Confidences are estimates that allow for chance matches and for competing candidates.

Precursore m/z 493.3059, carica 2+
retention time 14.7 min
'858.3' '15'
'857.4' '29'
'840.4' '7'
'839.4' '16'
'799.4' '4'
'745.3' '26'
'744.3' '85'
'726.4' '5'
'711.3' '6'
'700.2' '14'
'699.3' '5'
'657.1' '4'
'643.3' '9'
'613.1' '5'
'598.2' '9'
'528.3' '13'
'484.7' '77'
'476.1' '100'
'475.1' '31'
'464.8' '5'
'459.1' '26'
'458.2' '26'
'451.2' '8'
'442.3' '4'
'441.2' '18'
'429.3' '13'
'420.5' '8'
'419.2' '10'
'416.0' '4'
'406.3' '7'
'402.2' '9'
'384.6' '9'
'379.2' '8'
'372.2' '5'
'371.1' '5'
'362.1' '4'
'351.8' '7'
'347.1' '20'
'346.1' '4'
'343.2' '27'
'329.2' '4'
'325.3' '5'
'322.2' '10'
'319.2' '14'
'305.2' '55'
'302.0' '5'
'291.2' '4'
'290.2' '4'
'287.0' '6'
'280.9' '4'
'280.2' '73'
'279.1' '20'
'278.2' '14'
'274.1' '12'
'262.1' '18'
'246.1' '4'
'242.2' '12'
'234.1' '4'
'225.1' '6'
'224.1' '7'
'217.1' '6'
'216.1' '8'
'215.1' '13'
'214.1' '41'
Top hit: KISEGKPVK [0.99]
Formula: C44H80N12O13
Cleavages seen: 6 of 8
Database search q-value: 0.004
Protein: Alkaline phosphatase 4 (phoA, P19406)
Species: Bacillus subtilis
Measured neutral mass: 984.597 Da
Identified fragments:
'858.3' '15' = y8 M+1
'857.4' '29' = y8
'840.4' '7' = ?
'839.4' '16' = b8
'799.4' '4' = ?
'745.3' '26' = y7 M+1
'744.3' '85' = y7
'726.4' '5' = y7-H2O
'711.3' '6' = ?
'700.2' '14' = ?
'699.3' '5' = ?
'657.1' '4' = ?
'643.3' '9' = b6
'613.1' '5' = ?
'598.2' '9' = ?
'528.3' '13' = y5
'484.7' '77' = precursor-H2O++
'476.1' '100' = ?
'475.1' '31' = ?
'464.8' '5' = ?
'459.1' '26' = ?
'458.2' '26' = b4
'451.2' '8' = ?
'442.3' '4' = b4-NH3 M+1
'441.2' '18' = b4-NH3
'429.3' '13' = y8++
'420.5' '8' = ?
'419.2' '10' = ?
'416.0' '4' = ?
'406.3' '7' = ?
'402.2' '9' = ?
'384.6' '9' = ?
'379.2' '8' = ?
'372.2' '5' = ?
'371.1' '5' = ?
'362.1' '4' = ?
'351.8' '7' = ?
'347.1' '20' = ?
'346.1' '4' = ?
'343.2' '27' = y3
'329.2' '4' = ?
'325.3' '5' = ?
'322.2' '10' = ?
'319.2' '14' = ?
'305.2' '55' = ?
'302.0' '5' = ?
'291.2' '4' = ?
'290.2' '4' = ?
'287.0' '6' = ?
'280.9' '4' = ?
'280.2' '73' = ?
'279.1' '20' = ?
'278.2' '14' = ?
'274.1' '12' = ?
'262.1' '18' = ?
'246.1' '4' = y2
'242.2' '12' = b2
'234.1' '4' = ?
'225.1' '6' = ?
'224.1' '7' = b2-H2O
'217.1' '6' = ?
'216.1' '8' = ?
'215.1' '13' = ?
'214.1' '41' = a2

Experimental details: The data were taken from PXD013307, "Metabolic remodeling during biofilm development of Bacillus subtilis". Sample from Bacillus subtilis subsp. subtilis NCIB 3610 = ATCC 6051 = DSM 10. Protein cleavage by trypsin. The method of fragmentation was HCD. Fragments were measured at unit resolution, so match them within 0.5 m/z.